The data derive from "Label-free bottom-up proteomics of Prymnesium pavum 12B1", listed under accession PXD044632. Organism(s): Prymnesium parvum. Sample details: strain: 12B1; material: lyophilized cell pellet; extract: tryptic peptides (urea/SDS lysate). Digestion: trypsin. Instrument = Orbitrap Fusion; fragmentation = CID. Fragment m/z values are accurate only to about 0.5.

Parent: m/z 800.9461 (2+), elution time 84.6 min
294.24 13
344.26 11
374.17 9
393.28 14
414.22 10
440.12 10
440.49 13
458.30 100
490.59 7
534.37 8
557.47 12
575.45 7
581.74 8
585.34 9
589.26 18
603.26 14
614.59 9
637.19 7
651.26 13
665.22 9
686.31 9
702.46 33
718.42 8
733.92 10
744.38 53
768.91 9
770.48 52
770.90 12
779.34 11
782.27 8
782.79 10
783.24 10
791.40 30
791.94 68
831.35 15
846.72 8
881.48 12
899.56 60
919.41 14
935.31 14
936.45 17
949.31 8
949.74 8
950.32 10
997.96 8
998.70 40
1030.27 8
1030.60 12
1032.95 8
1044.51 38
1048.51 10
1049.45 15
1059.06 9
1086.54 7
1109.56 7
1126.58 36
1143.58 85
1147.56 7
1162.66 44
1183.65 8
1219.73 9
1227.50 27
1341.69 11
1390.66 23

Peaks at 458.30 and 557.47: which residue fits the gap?
The separation is 99.17, consistent with valine (V) at residue mass 99.07.

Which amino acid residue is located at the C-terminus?
Lysine, written K.

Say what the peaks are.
{"y4": 458.30, "y5": 557.47, "y8": 770.48, "y9": 899.56, "y10": 998.70, "y11": 1126.58, "y12 2+": 614.59, "y13": 1390.66, "y14 2+": 744.38, "b3": 374.17, "b5": 603.26, "b6": 702.46, "b7": 831.35, "b10": 1044.51, "b11": 1143.58, "b13": 1341.69, "y3-NH3": 344.26, "y9-H2O": 881.48, "y11-NH3": 1109.56, "b5-H2O": 585.34, "a5": 575.45, "parent-H2O 2+": 791.94}

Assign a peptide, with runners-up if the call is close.
IPYTQVEGGVVPTLK
Est. probability: 0.99

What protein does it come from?
Opine dehydrogenase domain-containing protein (AB1Y20_015147, A0AB34K0I1), residues 304 to 318.

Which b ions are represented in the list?
b3, b5, b6, b7, b10, b11 and b13.

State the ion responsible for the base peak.
The peak at m/z 458.30 belongs to y4, i.e. the last 4 residues (PTLK), charge 1+.

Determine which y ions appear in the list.
y4, y5, y8, y9, y10, y11, y12, y13 and y14.